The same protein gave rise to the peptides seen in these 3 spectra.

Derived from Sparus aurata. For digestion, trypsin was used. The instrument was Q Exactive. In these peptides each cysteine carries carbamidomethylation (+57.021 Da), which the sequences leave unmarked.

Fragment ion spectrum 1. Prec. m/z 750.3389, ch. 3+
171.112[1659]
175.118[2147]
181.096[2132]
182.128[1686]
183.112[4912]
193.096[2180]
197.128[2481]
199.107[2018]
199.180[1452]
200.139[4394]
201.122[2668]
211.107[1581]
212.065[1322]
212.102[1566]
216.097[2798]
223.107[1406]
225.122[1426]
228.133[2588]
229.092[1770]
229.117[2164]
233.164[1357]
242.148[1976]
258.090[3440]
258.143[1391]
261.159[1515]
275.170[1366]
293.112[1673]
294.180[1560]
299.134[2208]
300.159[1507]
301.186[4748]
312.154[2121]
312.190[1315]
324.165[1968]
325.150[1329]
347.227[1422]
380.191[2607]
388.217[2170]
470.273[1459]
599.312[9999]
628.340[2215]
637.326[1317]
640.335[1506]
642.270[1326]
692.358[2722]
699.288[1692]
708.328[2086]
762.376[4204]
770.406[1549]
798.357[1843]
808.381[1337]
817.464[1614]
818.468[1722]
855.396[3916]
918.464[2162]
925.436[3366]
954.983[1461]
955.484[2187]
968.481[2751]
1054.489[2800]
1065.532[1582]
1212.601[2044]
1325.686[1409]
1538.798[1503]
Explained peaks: 599.312 y6, 301.186 y3, 762.376 y7, 925.436 y8, 197.128 a2, 299.134 internal-PNS, 388.217 y4, 312.154 b3, 798.357 b8, 699.288 b7, 300.159 y6++, 225.122 b2, 642.270 b6
Candidate sequences:
1. [-17.0265]-QISSQDGVFSYEYYPNSPGK [99%]

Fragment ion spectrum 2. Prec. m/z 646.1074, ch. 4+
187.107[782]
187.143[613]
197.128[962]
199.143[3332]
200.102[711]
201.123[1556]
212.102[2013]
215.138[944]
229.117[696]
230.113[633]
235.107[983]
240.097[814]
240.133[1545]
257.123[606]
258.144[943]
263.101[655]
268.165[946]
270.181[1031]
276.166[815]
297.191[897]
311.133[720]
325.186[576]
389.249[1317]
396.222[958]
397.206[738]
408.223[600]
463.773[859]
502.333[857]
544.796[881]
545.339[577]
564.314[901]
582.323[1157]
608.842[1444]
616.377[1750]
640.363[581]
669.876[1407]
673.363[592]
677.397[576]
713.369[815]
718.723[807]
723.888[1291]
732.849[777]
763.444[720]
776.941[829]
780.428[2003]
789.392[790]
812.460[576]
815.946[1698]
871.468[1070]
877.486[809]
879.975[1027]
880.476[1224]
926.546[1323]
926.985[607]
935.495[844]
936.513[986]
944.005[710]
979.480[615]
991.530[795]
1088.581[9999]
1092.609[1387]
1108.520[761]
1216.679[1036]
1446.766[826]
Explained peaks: 1088.581 y9, 199.143 b2, 212.102 internal-PN, 780.428 y13++, 616.377 y5, 815.946 y14++, 240.133 internal-EK-H2O, 608.842 y10++, 389.249 y3, 723.888 y12++, 880.476 y15++ iso1, 582.323 b7, 871.468 y15-NH3++, 1216.679 y10, 270.181 b3, 879.975 y15++, 197.128 internal-LT-H2O, 396.222 internal-PGLQ, 268.165 internal-PGL, 215.138 internal-LT, 258.144 internal-EK, 564.314 b7-H2O, 544.796 y9++, 502.333 y4, 935.495 y16-NH3++, 1446.766 y12, 276.166 y2, 877.486 y7, 718.723 y19+++, 991.530 y8, 763.444 y6, 200.102 internal-QA, 944.005 y16++, 230.113 internal-ATG, 187.143 internal-LT-CO, 257.123 internal-QQ, 673.363 y11++, 325.186 internal-GPGL, 677.397 b8-H2O
Candidate sequences:
1. VVATGPGLQQALTEKPNNFNIITR [99%]

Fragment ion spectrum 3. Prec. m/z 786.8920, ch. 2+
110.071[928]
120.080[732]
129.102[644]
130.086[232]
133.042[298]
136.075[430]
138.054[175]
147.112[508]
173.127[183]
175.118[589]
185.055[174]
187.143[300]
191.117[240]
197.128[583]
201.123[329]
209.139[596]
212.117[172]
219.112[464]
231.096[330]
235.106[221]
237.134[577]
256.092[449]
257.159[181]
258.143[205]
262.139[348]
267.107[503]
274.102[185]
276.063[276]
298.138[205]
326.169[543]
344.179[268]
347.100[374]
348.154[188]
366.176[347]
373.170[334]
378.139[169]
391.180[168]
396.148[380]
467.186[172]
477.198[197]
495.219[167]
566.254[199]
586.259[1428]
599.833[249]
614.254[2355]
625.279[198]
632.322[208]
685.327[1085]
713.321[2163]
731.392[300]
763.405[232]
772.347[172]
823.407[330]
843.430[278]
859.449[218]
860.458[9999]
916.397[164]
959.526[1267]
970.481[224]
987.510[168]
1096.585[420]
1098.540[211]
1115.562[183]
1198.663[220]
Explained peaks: 860.458 y8, 614.254 b5, 713.321 b6, 586.259 a5, 959.526 y9, 685.327 a6, 110.071 immonium H, 120.080 immonium F, 209.139 internal-HV-CO, 175.118 y1, 197.128 internal-VP, 237.134 internal-HV, 267.107 internal-EH, 219.112 b2, 1096.585 y10, 396.148 internal-EEH, 366.176 internal-EHV, 201.123 internal-TV, 843.430 y8-NH3, 191.117 a2, 763.405 y7, 477.198 b4, 348.154 b3, 173.127 internal-TV-CO, 257.159 y2-NH3, 467.186 internal-AEEH, 378.139 internal-EEH-H2O, 495.219 internal-EEHV
Candidate sequences:
1. FAEEHVPGSPFTVR [99%]

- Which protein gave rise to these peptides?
  Filamin B (FLNB, A0A671XTP3).